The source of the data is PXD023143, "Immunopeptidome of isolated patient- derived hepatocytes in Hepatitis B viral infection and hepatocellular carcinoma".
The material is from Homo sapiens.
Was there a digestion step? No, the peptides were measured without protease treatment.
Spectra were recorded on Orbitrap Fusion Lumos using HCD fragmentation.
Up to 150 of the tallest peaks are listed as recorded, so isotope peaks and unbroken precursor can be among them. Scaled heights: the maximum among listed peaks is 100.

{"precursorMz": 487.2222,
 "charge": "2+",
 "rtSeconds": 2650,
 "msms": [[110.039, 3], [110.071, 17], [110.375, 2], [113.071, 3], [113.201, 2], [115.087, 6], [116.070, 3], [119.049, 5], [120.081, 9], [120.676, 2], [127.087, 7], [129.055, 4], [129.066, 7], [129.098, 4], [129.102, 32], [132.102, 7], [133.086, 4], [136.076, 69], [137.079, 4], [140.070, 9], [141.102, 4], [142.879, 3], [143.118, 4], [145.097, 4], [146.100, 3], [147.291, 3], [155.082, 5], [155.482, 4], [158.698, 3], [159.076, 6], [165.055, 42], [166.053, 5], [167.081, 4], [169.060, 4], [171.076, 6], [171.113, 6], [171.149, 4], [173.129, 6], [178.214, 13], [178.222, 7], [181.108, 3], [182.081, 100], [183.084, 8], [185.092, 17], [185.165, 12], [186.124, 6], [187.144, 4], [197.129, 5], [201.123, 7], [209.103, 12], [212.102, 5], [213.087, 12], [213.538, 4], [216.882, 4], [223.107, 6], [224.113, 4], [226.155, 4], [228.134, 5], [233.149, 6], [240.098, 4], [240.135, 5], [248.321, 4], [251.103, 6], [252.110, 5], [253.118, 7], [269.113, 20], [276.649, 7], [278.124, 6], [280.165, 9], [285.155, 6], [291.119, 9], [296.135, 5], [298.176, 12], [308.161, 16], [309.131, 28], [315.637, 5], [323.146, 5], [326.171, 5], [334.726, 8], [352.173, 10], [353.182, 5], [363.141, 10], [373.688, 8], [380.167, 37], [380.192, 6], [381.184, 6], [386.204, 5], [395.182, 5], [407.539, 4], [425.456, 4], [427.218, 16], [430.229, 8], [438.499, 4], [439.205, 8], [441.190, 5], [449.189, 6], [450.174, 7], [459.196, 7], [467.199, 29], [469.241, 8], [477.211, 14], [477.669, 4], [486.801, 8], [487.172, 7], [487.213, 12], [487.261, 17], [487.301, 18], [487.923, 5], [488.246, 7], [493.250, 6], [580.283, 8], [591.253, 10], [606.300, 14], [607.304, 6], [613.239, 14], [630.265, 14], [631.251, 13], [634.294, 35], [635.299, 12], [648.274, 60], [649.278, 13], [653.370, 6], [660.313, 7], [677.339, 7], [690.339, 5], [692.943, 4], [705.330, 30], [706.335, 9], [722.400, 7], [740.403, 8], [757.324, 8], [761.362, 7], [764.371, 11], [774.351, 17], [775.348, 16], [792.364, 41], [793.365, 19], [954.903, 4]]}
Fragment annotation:
  182.081 y1
  136.076 immonium Y
  648.274 y6
  792.364 b8
  380.167 internal GNHA
  634.294 b6
  705.330 b7
  309.131 internal GNH
  269.113 y2
  793.365 b8 M+1
  774.351 b8-H2O
  185.092 a2
  110.071 immonium H
  775.348 b8-H2O M+1
  308.161 b3-H2O
  606.300 a6
  630.265 y6-H2O
  477.211 y4
  631.251 y6-NH3
  649.278 y6 M+1
  213.087 b2
  209.103 internal HA
  635.299 b6 M+1
  298.176 a3
  764.371 a8
  591.253 y5
  706.335 b7 M+1
  183.084 y1 M+1
  459.196 y4-H2O
  677.339 a7
  761.362 y7
  607.304 a6 M+1
  251.103 y2-H2O
  285.155 internal IGN
  171.113 internal IG
  381.184 y7^2+
  278.124 internal HAS-H2O
  159.076 internal AS
  386.204 internal TIGN
  326.171 b3
  315.637 y6-H2O^2+
  252.110 internal NH
  323.146 internal NHA
  296.135 internal HAS
  143.118 internal IG-CO
  137.079 immonium Y M+1
  224.113 internal NH-CO
  181.108 internal HA-CO
Suggested sequence: (-17.03)-QTIGNHASY
ID confidence: confident, 99%
PTMs: cyclisation to pyroglutamate on the N-terminus
Molecular formula: C42H60N12O15
Calculated mass: 972.4301 Da
Matched intensity: 55%
Cleavages seen: 7 of 8
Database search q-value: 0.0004
Protein match: 26S proteasome non-ATPase regulatory subunit 13 (PSMD13, Q9UNM6)
Protein's organism: Homo sapiens
Observed mass: 972.430 Da
Residues whose order the peaks leave open: Q1-T2